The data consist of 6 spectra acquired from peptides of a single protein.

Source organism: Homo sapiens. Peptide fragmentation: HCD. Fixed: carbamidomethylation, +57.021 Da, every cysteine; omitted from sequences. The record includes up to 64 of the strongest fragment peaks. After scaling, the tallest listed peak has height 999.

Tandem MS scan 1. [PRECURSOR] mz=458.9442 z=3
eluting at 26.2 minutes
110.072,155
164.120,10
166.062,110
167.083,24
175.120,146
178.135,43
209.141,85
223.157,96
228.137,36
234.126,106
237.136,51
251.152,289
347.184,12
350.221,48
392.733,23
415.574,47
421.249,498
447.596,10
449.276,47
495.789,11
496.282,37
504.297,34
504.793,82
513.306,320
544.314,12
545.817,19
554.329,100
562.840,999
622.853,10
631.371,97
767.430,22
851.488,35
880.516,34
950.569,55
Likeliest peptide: LHVQLNRPNKR - 99%
Fragment matches: 110.072 -> immonium H | 175.120 -> y1 | 209.141 -> internal HV-CO | 223.157 -> a2 | 228.137 -> internal VQ | 237.136 -> internal HV | 251.152 -> b2 | 350.221 -> b3 | 392.733 -> y6++ | 421.249 -> y10+++ | 449.276 -> y7++ | 504.793 -> y8-NH3++ | 513.306 -> y8++ | 554.329 -> y9-NH3++ | 562.840 -> y9++ | 622.853 -> y10-NH3++ | 631.371 -> y10++ | 767.430 -> y6-NH3 | 880.516 -> y7-NH3

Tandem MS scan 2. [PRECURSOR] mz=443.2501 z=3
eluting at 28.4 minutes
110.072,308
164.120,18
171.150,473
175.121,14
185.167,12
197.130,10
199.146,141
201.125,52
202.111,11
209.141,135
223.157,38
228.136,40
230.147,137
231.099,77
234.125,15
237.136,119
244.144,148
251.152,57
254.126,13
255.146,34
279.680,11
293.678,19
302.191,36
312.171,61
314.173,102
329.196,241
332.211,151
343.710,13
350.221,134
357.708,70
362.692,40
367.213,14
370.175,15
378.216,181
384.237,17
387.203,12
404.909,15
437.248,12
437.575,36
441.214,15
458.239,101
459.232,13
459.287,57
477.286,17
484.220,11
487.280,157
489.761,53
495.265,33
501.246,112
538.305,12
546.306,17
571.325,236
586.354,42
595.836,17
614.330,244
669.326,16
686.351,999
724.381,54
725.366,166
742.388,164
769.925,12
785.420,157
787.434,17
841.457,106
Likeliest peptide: HVLHVQLNRPN[Deamidated] - 99%
Fragment matches: 110.072 -> immonium H | 209.141 -> a2 | 231.099 -> y2 | 237.136 -> b2 | 244.144 -> b4++ | 293.678 -> b5++ | 332.211 -> b3-H2O | 350.221 -> b3 | 357.708 -> b6++ | 370.175 -> y3-NH3 | 384.237 -> internal LNR | 387.203 -> y3 | 437.248 -> precursor-H2O+++ | 437.575 -> precursor-NH3+++ | 459.287 -> a4 | 484.220 -> y4-NH3 | 487.280 -> b4 | 489.761 -> y8++ | 501.246 -> y4 | 546.306 -> y9++ | 586.354 -> b5 | 595.836 -> y10++ | 614.330 -> y5 | 725.366 -> y6-NH3 | 742.388 -> y6 | 841.457 -> y7

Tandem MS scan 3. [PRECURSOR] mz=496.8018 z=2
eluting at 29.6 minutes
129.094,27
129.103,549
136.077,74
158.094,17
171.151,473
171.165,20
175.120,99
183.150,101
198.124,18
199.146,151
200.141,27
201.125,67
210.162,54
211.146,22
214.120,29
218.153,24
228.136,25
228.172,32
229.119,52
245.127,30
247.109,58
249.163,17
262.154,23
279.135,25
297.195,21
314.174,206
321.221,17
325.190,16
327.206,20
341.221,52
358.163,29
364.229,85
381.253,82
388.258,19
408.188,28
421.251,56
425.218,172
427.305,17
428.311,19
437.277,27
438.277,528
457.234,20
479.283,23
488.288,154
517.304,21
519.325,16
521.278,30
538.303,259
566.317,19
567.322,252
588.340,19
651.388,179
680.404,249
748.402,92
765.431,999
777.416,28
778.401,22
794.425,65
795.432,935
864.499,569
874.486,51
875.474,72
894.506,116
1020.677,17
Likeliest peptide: KVNLLYSR - 99%
Fragment matches: 136.077 -> immonium Y | 158.094 -> y1-NH3 | 175.120 -> y1 | 200.141 -> internal NL-CO | 210.162 -> b2-H2O | 211.146 -> b2-NH3 | 214.120 -> internal VN | 228.136 -> internal NL | 228.172 -> b2 | 245.127 -> y2-NH3 | 262.154 -> y2 | 325.190 -> b3-NH3 | 327.206 -> internal VNL | 341.221 -> internal NLL | 408.188 -> y3-NH3 | 425.218 -> y3 | 438.277 -> b4-NH3 | 488.288 -> precursor-NH3++ | 521.278 -> y4-NH3 | 538.303 -> y4 | 651.388 -> y5 | 748.402 -> y6-NH3 | 765.431 -> y6 | 864.499 -> y7

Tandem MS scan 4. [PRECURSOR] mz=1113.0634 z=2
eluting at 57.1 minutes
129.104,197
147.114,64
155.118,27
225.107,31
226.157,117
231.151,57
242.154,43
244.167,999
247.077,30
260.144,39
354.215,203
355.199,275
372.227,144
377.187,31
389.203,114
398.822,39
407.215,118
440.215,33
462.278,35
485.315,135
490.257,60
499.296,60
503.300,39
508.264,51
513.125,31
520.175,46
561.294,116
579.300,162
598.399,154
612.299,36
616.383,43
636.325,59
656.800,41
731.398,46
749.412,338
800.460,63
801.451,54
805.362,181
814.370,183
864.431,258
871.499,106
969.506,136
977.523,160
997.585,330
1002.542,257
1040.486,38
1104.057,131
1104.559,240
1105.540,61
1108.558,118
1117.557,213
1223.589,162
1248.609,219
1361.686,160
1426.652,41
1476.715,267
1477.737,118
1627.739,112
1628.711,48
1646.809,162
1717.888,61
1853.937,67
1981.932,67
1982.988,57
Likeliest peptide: KMFTAGIDLMDMASDILQPK - 99%
Fragment matches: 129.104 -> y1-H2O | 147.114 -> y1 | 226.157 -> y2-H2O | 242.154 -> internal LQ | 244.167 -> y2 | 247.077 -> internal MD | 260.144 -> b2 | 354.215 -> y3-H2O | 355.199 -> y3-NH3 | 372.227 -> y3 | 377.187 -> internal FTAG | 389.203 -> b3-H2O | 407.215 -> b3 | 485.315 -> y4 | 490.257 -> b4-H2O | 508.264 -> b4 | 561.294 -> b5-H2O | 579.300 -> b5 | 598.399 -> y5 | 612.299 -> b11++ | 636.325 -> b6 | 731.398 -> b7-H2O | 749.412 -> b7 | 800.460 -> y7 | 805.362 -> b15-H2O++ | 814.370 -> b15++ | 864.431 -> b8 | 871.499 -> y8 | 977.523 -> b9 | 1002.542 -> y9 | 1040.486 -> y19-NH3++ | 1104.057 -> precursor-H2O++ | 1104.559 -> precursor-NH3++ | 1108.558 -> b10 | 1117.557 -> y10 | 1223.589 -> b11 | 1248.609 -> y11 | 1361.686 -> y12 | 1476.715 -> y13 | 1627.739 -> b15 | 1646.809 -> y15 | 1717.888 -> y16 | 1981.932 -> b18

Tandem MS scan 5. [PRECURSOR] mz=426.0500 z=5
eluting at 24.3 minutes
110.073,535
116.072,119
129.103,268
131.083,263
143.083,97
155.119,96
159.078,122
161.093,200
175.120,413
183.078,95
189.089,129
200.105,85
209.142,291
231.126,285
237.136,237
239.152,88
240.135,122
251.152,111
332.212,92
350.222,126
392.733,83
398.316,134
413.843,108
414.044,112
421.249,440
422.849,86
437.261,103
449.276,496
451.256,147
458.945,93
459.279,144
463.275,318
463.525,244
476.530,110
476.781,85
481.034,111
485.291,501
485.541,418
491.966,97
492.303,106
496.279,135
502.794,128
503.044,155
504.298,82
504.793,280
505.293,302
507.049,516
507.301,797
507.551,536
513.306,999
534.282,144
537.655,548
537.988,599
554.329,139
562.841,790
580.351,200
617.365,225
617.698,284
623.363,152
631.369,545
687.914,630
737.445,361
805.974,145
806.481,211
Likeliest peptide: TSAQKHVLHVQLNRPNKR - 99%
Fragment matches: 110.073 -> immonium H | 131.083 -> internal SA-CO | 159.078 -> internal SA | 161.093 -> a2 | 175.120 -> y1 | 189.089 -> b2 | 200.105 -> internal AQ | 209.142 -> internal HV-CO | 237.136 -> internal HV | 251.152 -> internal LH | 350.222 -> internal HVL | 392.733 -> y6++ | 421.249 -> y10+++ | 449.276 -> y7++ | 458.945 -> y11+++ | 459.279 -> y11+++ iso1 | 491.966 -> y12+++ | 492.303 -> y12+++ iso1 | 504.793 -> y8-NH3++ | 505.293 -> y8-NH3++ iso1 | 513.306 -> y8++ | 537.655 -> y13+++ | 537.988 -> y13+++ iso1 | 554.329 -> y9-NH3++ | 562.841 -> y9++ | 580.351 -> y14+++ | 631.369 -> y10++ | 687.914 -> y11++ | 737.445 -> y12++ | 805.974 -> y13++ | 806.481 -> y13++ iso1

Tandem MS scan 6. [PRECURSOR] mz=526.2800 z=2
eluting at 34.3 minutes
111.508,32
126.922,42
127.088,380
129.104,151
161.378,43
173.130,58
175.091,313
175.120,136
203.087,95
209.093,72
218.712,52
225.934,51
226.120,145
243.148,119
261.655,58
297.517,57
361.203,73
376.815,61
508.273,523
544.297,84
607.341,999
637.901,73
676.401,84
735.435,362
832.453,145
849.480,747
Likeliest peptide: AMNKVFWR - 90%
Fragment matches: 175.091 -> a2 | 175.120 -> y1 | 203.087 -> b2 | 243.148 -> internal NK | 361.203 -> y2 | 508.273 -> y3 | 544.297 -> b5 | 607.341 -> y4 | 735.435 -> y5 | 832.453 -> y6-NH3 | 849.480 -> y6

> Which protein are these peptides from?
Delta(3,5)-Delta(2,4)-dienoyl-CoA isomerase, mitochondrial (ECH1, Q13011).

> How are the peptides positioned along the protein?
TSAQKHVLHVQLNRPNKR (61-78), HVLHVQLNRPN (66-76), LHVQLNRPNKR (68-78), AMNKVFWR (80-87), KMFTAGIDLMDMASDILQPK (112-131), KVNLLYSR (276-283).

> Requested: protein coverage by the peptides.
Coverage: 54 of 328 residues, 16%.